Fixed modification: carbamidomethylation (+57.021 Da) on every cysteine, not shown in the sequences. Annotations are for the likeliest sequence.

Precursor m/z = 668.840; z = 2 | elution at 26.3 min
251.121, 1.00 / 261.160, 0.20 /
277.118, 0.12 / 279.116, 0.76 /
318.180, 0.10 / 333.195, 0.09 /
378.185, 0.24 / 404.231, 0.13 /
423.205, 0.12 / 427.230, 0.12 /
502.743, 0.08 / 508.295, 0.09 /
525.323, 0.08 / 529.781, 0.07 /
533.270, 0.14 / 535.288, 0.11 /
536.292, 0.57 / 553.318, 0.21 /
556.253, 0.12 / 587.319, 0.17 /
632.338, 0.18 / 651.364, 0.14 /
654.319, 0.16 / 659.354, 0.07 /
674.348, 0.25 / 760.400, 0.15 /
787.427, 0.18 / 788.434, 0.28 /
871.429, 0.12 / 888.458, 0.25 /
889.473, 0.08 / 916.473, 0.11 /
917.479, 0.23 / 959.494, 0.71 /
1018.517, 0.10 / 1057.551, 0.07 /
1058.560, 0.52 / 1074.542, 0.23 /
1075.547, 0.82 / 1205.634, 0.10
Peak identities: {"y_2 +WK": 333.195, "y_3 +A": 404.231, "y_4 +E": 533.270, "y_5 +V": 632.338, "y_6 +Q": 760.400, "y_7 +Q": 888.458, "y_8 +A": 959.494, "y_9 +V": 1058.560, "y_9++": 529.781, "y_10 +F": 1205.634, "b_2 +MF": 279.116, "b_3 +V": 378.185, "y_7-NH3": 871.429, "a_2": 251.121, "internal FVA": 318.180, "internal VAQQ": 427.230}
Peptide: MFVAQQVEAWK (prob. 0.99)
Molecular formula: C62H93N15O16S
Calculated mass: 1335.6645 Da
Share of listed intensity explained: 51%
Cleavages seen: 9 of 10
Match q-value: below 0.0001
From protein: TIGR02270 family protein (MXAN_7137, Q1CWH3)
Species: Myxococcus xanthus
Neutral mass: 1335.665 Da
Residues the ladder does not order: W10-K11

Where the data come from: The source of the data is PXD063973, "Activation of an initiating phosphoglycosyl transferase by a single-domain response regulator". Sample organism: Myxococcus xanthus DK 1622. Recorded for this sample: strain: DK1622 background; material: cells. Protease: trypsin. The instrument in this experiment was Orbitrap Exploris 480; ions were fragmented by HCD.